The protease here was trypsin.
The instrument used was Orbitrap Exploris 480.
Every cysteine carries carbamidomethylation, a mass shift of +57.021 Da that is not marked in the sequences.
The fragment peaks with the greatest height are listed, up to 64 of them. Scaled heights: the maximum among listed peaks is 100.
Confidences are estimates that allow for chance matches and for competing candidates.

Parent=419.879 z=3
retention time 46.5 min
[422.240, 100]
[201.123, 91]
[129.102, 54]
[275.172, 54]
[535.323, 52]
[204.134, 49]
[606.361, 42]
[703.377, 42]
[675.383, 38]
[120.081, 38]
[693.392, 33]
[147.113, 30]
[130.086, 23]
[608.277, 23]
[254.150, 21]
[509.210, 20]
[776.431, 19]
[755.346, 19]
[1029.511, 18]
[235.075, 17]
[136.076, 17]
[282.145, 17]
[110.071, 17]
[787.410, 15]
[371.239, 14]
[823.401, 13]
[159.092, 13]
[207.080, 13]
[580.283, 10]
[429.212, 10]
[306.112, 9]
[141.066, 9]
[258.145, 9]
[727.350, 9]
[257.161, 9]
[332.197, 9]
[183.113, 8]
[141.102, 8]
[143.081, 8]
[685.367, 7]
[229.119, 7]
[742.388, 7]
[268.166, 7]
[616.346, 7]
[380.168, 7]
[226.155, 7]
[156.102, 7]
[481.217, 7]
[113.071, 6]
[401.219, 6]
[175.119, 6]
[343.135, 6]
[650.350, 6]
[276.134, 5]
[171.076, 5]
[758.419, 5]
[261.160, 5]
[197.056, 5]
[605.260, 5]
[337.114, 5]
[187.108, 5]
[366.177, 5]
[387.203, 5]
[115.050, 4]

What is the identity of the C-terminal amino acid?
That is lysine (K).

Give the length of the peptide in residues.
Residue count: 12.

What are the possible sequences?
1. DLGGGAHEVFQK	99%

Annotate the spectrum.
y1 147.113, y2 275.172, y3 422.240, y4^2 261.160, y5 650.350, y6 787.410, y10 1029.511, b2 229.119, b7 608.277, y1-H2O 129.102, y1-NH3 130.086, y2-H2O 257.161, a2 201.123, a3 258.145, a7 580.283, internal HEV 366.177, immonium H 110.071, immonium F 120.081